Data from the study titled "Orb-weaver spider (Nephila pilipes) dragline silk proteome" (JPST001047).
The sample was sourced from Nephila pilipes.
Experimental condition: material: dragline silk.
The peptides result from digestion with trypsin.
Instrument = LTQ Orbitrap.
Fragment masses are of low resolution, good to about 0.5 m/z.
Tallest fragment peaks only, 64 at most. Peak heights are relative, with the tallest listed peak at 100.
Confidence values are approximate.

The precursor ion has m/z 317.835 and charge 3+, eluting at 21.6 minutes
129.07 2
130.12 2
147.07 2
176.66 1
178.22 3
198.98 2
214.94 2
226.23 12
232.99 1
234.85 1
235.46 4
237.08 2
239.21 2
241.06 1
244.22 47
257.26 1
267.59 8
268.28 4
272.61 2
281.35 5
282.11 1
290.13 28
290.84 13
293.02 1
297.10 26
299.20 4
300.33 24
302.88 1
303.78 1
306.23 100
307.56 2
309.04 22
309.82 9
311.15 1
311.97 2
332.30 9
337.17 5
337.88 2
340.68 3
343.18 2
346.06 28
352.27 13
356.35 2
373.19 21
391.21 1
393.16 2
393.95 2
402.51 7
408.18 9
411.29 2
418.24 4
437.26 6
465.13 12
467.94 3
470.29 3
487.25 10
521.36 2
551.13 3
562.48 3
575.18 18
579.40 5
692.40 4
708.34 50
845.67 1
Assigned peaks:
244.22  y2
373.19  y3
352.27  b3
579.40  b5
290.13  b5++
708.34  b6
129.07  y1-H2O
130.12  y1-NH3
226.23  y2-H2O
346.06  b6-H2O++ or b6-NH3++
Assignment: YTSRAEPK
Match probability: 0.90
Mods: none; Calculated mass: 950.4821 Da; Bond coverage: 3 of 7; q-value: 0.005; Neutral mass: 950.483 Da; Order not fixed by the main ion series: Y1-S3, R4-A5, P7-K8